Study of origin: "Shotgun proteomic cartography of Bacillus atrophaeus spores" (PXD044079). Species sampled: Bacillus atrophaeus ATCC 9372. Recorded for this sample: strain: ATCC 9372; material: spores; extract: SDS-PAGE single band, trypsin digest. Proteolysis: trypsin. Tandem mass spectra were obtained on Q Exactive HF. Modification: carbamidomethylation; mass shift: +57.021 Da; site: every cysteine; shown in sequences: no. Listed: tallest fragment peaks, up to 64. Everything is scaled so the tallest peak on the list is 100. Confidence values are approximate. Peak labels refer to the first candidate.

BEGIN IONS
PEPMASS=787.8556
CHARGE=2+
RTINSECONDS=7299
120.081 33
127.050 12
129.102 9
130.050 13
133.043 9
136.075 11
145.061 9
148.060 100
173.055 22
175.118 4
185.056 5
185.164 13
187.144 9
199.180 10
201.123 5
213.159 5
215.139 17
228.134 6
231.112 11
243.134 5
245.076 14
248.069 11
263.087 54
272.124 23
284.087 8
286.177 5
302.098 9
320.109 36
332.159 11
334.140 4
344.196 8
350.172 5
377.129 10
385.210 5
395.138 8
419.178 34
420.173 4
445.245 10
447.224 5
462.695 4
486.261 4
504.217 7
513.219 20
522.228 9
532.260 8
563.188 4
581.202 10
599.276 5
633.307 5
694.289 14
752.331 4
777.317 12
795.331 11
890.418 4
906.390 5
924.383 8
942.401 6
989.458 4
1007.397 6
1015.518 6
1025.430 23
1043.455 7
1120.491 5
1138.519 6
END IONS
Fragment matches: 148.06 [y1+], 263.09 [y2+], 320.11 [y3+], 419.18 [y4+], 532.26 [y5+], 633.31 [y6+], 248.07 [b2+], 395.14 [b3+], 581.20 [b5+], 694.29 [b6+], 795.33 [b7+], 942.40 [b8+], 1043.46 [b9+], 130.05 [y1-H2O+], 245.08 [y2-H2O+], 302.10 [y3-H2O+], 377.13 [b3-H2O+], 563.19 [b5-H2O+], 777.32 [b7-H2O+], 924.38 [b8-H2O+], 1025.43 [b9-H2O+], 1138.52 [b10-H2O+], 133.04 [a1+], 145.06 [int GD-CO], 173.06 [int GD], 185.16 [int LV-CO], 187.14 [int LT-CO], 213.16 [int LV], 215.14 [int LT], 243.13 [int EL], 272.12 [int VGD], 332.16 [int TFT-H2O], 334.14 [int FGE], 350.17 [int TFT], 385.21 [int LVGD], 447.22 [int FGEL], 120.08 [immonium F]
Likeliest peptide: CSFGELTFTLVGDE [almost certain, 99%]
Chemical formula: C69H103N15O25S
Theoretical neutral mass: 1573.6970 Da
Error: -0.2 ppm
Matched intensity: 75%
Backbone bonds with an ion: 11 of 13
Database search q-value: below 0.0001
Protein: (3R)-hydroxymyristoyl-ACP dehydratase (fabZ, A0ABM5LTM0)
Protein's organism: Bacillus atrophaeus